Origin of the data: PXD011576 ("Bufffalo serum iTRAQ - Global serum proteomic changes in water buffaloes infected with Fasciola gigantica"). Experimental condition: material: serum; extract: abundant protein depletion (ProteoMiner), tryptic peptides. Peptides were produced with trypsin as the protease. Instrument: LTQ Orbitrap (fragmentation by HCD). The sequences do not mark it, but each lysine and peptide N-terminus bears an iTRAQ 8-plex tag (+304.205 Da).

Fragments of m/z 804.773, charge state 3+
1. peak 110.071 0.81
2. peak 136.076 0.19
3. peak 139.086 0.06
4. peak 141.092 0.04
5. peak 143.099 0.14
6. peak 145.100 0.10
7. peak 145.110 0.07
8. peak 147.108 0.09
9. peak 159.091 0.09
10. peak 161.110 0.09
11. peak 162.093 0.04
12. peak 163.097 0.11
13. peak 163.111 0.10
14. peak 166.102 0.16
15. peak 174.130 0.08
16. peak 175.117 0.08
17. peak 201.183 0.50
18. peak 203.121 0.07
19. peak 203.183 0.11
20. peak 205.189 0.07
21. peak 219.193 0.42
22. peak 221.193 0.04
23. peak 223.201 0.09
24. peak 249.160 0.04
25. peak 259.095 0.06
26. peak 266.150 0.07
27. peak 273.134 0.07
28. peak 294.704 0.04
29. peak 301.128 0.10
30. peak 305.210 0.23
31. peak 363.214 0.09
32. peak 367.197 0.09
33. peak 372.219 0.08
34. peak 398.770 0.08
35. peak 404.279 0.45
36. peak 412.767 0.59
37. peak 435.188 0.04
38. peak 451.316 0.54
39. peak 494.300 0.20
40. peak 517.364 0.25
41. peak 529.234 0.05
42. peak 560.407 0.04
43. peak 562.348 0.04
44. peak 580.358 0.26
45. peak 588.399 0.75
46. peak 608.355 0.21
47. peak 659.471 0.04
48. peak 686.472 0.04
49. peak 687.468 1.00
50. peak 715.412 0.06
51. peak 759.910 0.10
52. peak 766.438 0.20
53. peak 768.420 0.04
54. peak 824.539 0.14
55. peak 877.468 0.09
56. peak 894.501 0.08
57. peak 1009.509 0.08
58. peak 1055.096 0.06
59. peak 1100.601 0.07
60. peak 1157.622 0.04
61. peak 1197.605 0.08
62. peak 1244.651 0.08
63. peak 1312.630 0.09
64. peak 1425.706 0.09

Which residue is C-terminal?
K, lysine.

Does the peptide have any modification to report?
None.

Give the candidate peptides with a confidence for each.
VIAVHYLDSTDQWEK (99%)

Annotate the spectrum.
mz,ion
110.071,immonium H
136.076,immonium Y
159.091,immonium W
273.134,internal-HY-28
301.128,internal-HY
305.210,cleaved tag
404.279,b1
412.767,b5^2
451.316,y1
494.300,b6^2
517.364,b2
560.407,a3
562.348,y2-18
580.358,y2
588.399,b3
608.355,b8^2
659.471,a4
687.468,b4
759.910,b11^2
766.438,y3
824.539,b5
877.468,y4-17
894.501,y4
1009.509,y5
1197.605,y7
1312.630,y8
1425.706,y9

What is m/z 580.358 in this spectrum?
You are looking at y2 at m/z 580.358, which corresponds to the last 2 residues (EK), charge 1+.

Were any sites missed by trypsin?
None present.

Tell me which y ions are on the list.
y1, y2, y3, y4, y5, y7, y8 and y9.

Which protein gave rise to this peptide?
Complement C3 (C3, Q2UVX4), residues 1021 to 1035 (not unique: other genes encoding it, 1).